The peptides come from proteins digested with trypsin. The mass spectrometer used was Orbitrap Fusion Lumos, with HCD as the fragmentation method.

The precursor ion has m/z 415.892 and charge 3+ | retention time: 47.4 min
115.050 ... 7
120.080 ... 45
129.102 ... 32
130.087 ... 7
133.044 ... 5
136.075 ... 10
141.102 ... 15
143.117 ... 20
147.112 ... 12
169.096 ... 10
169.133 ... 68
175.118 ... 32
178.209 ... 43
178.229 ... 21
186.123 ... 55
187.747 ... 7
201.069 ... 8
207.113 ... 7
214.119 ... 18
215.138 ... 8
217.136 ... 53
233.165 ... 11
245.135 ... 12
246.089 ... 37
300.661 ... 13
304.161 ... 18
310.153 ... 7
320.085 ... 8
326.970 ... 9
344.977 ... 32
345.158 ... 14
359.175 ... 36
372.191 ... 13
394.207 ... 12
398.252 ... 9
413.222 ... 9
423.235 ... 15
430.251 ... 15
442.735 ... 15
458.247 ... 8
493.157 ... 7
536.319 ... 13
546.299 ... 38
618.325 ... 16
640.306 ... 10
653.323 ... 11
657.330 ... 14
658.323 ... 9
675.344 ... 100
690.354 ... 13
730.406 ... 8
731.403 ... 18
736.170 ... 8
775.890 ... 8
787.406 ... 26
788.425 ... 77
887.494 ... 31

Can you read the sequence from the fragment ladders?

Precursor m/z 415.892 at 3+ works out to 1244.654 Da neutral mass.

y-ion ladder, read starting at the C-terminus, from H2O plus a proton (19.018):
y1 175.118: +156.100 = R
y2 304.161: +129.043 = E
y 546.299: +242.138 = a mass that would fit E + L/I, or K + N
y 675.344: +129.045 = E
y 788.425: +113.081 = L/I
y 887.494: +99.069 = V
Intact peptide (MH+) less the final y ion: 358.17 = a gap that this step does not resolve

We read the b series from the N-terminus, starting from a proton (1.007):
b2 245.135: +244.128 = a mass that would fit F + P, or L/I + M
b3 359.175: +114.040 = N
b4 458.247: +99.072 = V

What the steps support is <244.128>NVLE<242.138>ER; they leave the rest open. Mass does not tell L from I, so L stands for either.

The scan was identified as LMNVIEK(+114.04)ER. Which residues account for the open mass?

- LM: calculated 244.125, observed 244.128
- K(+114.04): calculated 242.138, observed 242.138
The peptide's calculated mass is 1244.655 Da.

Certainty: 99%
Fragment matches:
y1 175.118
a2 217.136
b2 245.135
y2 304.161
internal MNV 345.158
b3 359.175
a4 430.251
b4 458.247
y3 546.299
y4-18 657.330
y4-17 658.323
y4 675.344
y5 788.425
y6 887.494